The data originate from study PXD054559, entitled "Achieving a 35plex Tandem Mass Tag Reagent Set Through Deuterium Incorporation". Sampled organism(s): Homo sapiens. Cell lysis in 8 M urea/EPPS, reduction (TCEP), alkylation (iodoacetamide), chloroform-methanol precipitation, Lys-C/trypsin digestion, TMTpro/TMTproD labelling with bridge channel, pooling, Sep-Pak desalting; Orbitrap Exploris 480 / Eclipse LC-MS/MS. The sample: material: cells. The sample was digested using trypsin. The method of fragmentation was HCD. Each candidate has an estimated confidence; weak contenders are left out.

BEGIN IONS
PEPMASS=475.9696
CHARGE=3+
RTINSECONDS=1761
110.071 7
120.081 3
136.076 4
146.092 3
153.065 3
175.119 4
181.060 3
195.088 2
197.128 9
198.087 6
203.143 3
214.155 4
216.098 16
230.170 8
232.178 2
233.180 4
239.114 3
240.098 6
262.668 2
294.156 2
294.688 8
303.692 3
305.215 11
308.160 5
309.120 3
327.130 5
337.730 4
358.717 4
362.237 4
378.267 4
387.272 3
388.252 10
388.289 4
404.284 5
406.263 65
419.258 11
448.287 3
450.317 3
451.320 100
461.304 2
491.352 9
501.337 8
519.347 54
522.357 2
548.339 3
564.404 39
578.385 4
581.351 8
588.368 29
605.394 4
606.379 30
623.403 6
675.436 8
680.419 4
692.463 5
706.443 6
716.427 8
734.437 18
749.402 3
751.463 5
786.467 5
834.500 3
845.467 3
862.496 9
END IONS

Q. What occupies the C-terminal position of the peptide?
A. K (lysine).

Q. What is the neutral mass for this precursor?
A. 1424.887 Da, where the mass equals 3 times (m/z − 1.00728).

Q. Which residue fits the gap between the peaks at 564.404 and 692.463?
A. The match is glutamine (Q): gap 128.059, residue mass 128.059.

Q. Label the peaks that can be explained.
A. {"451.320": "y1 +K(+304.21)", "564.404": "y2 +I", "692.463": "y3 +Q", "406.263": "b1 +(+304.21)-T", "519.347": "b2 +I", "606.379": "b3 +S", "734.437": "b4 +Q", "862.496": "b5 +Q", "675.436": "y3-NH3", "501.337": "b2-H2O", "588.368": "b3-H2O", "716.427": "b4-H2O", "845.467": "b5-NH3", "378.267": "a1", "491.352": "a2", "578.385": "a3", "706.443": "a4", "834.500": "a5", "198.087": "internal SQ-H2O", "216.098": "internal SQ", "305.215": "cleaved tag"}

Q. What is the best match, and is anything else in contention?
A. (+304.21)-TISQQIK(+304.21) (0.99)

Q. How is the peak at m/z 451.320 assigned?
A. The annotation at m/z 451.320 is y1, which stands for the last residue (K), charge 1+.